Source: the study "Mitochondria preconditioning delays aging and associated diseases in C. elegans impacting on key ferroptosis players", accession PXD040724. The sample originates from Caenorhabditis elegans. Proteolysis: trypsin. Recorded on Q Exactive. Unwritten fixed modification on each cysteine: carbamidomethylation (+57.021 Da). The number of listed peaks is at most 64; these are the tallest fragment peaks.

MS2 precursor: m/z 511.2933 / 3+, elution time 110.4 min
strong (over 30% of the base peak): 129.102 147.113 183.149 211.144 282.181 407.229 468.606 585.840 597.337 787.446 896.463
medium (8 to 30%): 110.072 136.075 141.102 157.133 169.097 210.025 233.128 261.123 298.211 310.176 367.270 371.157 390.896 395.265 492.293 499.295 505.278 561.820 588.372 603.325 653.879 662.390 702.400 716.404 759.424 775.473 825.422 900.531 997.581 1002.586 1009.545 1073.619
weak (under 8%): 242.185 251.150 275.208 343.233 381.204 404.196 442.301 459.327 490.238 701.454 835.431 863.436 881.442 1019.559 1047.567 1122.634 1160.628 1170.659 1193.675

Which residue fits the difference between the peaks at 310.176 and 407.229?
With a residue mass of 97.053, proline (P) matches the gap of 97.053.

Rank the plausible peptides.
GAPLAIIAFRDPYK [very high, 99%]

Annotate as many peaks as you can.
- 129.10: y1-H2O
- 136.08: imm(Y)
- 147.11: y1
- 282.18: int. APL
- 298.21: int. LAI
- 310.18: y2
- 395.27: int. PLAI
- 407.23: y3
- 468.61: y12^3
- 490.24: int. AFRD
- 505.28: y8^2
- 561.82: y9^2
- 597.34: y10^2
- 653.88: y11^2
- 702.40: y12^2
- 825.42: y6
- 896.46: y7
- 1009.55: y8
- 1122.63: y9
- 1193.68: y10